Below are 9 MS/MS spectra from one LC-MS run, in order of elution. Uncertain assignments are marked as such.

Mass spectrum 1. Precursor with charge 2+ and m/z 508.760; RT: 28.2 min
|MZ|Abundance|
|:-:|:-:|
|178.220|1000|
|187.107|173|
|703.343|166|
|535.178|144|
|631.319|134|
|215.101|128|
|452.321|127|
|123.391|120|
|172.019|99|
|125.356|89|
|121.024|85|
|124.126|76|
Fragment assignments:
mz,ion
703.343,y5
215.101,b2
187.107,a2
Rank 1: DVVGDK(gg)NR 90%
PTMs: a diglycine remnant of ubiquitin on K6
Formula: C40H69N15O16

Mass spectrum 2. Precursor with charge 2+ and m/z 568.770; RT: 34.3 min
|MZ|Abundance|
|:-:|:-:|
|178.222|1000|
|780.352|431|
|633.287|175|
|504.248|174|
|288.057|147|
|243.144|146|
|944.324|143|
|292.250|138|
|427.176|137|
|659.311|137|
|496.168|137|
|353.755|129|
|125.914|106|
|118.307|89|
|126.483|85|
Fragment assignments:
mz,ion
780.352,y6
504.248,b3
633.287,b4
Rank 1: NK(gg)FEEAER 90%
PTMs: a diglycine remnant of ubiquitin on K2
Formula: C47H73N15O18

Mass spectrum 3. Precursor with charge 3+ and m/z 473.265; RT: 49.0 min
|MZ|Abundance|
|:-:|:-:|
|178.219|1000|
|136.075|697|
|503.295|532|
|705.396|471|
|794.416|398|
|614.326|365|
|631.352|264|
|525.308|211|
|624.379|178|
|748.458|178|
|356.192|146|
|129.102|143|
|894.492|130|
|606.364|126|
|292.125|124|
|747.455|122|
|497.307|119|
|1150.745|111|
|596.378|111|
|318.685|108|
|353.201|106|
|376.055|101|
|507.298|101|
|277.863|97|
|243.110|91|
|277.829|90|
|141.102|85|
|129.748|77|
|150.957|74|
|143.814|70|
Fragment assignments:
mz,ion
503.295,y4
631.352,y5
794.416,y6
525.308,b6
624.379,b7
129.102,y1-H2O
614.326,y5-NH3
507.298,b6-H2O
606.364,b7-H2O
497.307,a6
596.378,a7
136.075,immonium Y
Rank 1: GPSGLLVYQGK(gg)GK 90%
PTMs: a diglycine remnant of ubiquitin on K11
Formula: C63H104N18O19

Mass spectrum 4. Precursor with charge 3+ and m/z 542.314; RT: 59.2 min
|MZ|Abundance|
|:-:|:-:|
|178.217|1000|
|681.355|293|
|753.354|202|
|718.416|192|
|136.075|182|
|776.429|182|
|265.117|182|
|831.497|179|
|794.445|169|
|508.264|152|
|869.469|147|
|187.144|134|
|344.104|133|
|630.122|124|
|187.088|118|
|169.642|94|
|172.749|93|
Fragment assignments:
mz,ion
718.416,y5
831.497,y6
681.355,b6
794.445,b7
776.429,b7-H2O
Rank 1: LLHTDTLLK(gg)IESK 80%; or LLHTDTLLKIESK(gg) 5%

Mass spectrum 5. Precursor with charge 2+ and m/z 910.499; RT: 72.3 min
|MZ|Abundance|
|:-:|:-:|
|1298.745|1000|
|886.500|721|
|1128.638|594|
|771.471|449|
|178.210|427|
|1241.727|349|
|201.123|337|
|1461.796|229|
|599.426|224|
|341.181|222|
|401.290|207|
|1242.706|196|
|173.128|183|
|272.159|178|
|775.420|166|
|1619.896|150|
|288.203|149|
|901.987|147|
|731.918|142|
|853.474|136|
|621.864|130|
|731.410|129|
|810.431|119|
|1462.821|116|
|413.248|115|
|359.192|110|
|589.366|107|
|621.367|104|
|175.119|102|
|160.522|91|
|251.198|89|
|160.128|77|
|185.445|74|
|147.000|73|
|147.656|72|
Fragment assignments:
mz,ion
175.119,y1
288.203,y2
401.290,y3
599.426,y5
771.471,y7
886.500,y8
1128.638,y9
1241.727,y10
621.367,y10(2+)
1298.745,y11
1461.796,y12
731.410,y12(2+)
1619.896,y14
810.431,y14(2+)
201.123,b2
272.159,b3
359.192,b4
341.181,b4-H2O
173.128,a2
901.987,p-NH3(2+)
413.248,internal GLK(gg)
621.864,y10(2+)+i
731.918,y12(2+)+i
Rank 1: SLASYGLK(gg)DGDVVILR 99%
PTMs: a diglycine remnant of ubiquitin on K8
Formula: C80H134N22O26

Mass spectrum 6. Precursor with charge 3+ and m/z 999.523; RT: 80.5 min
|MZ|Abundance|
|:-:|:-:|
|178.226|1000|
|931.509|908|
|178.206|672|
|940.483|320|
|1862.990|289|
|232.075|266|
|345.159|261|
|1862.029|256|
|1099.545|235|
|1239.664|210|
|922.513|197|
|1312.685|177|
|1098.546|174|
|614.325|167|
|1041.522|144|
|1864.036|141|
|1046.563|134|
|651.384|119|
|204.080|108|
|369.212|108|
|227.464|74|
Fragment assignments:
mz,ion
614.325,y6
940.483,y9
1041.522,y10
1098.546,y11
1312.685,y13
931.509,y17(2+)
1239.664,y23(2+)
232.075,b2
345.159,b3
1046.563,y19-H2O(2+)
204.080,a2
369.212,internal PSLA
651.384,internal PPIK(gg)T
1099.545,y11+i
Rank 1: C(cam)ALSSPSLAFTPPIK(gg)TLGTPTQPGSTPR 90%
PTMs: carbamidomethylation on C1 and a diglycine remnant of ubiquitin on K15
Formula: C131H214N36O42S

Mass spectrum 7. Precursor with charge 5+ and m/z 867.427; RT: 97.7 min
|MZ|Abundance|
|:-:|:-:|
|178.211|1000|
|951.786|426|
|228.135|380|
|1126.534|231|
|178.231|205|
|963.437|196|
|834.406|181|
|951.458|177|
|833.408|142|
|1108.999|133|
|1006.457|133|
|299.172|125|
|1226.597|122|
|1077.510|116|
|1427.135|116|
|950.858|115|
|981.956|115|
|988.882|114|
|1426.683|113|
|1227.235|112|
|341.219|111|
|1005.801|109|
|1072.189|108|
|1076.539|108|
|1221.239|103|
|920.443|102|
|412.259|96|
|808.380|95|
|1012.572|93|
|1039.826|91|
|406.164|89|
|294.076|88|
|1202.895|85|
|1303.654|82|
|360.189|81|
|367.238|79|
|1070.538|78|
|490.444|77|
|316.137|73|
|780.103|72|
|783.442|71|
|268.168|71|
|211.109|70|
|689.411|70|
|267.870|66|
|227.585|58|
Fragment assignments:
mz,ion
834.406,y7
963.437,y8
1076.539,y9
1303.654,y11
1108.999,y19(2+)
1426.683,y24(2+)
951.458,y24(3+)
1005.801,y25(3+)
1077.510,y27(3+)
1126.534,y28(3+)
228.135,b2
341.219,b3
412.259,b4
211.109,b2-NH3
299.172,internal NLA
951.786,y24(3+)+i
Rank 1: LNLAFVANLFNTYPC(cam)LHKPNNNDIDMNLLEGESKEER 90%
PTMs: carbamidomethylation on C15
Formula: C189H294N52O61S2

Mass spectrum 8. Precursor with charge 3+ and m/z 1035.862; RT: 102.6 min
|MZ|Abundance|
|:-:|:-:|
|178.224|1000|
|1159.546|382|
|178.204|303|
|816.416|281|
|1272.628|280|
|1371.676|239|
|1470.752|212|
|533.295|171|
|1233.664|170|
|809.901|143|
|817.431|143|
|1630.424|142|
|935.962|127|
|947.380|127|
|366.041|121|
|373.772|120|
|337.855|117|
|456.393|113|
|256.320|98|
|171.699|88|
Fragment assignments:
mz,ion
816.416,y8
1159.546,y11
1272.628,y12
1371.676,y13
1470.752,y14
809.901,b13-NH3(2+)
Rank 1: FQQGK(gg)DLQQYVSVVVLDEVGLAEDSPK 60%

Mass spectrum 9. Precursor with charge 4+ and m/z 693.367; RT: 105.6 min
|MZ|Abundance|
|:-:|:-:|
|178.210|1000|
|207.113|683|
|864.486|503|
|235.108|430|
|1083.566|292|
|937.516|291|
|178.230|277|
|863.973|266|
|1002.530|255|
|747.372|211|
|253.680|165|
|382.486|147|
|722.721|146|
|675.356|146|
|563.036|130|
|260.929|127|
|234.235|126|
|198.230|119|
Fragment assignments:
mz,ion
747.372,y7
863.973,y16(2+)
937.516,y17(2+)
1083.566,y19(2+)
722.721,y19(3+)
235.108,b2
207.113,a2
Rank 1: SFLSGLYEFPLNKVDSLLHGTFSAK 60%

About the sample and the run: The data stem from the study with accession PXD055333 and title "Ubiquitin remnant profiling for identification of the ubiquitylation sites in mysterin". Sample origin: Homo sapiens. Sample conditions: strain: HEK293T; material: cells; genotype: mysterin RING finger and RZ finger mutant (H4014N/H4509A) overexpression; extract: K-ε-GG ubiquitin remnant peptide enrichment. Proteins were subjected to digestion with trypsin. Precursors were fragmented using HCD; instrument: Orbitrap Fusion Lumos.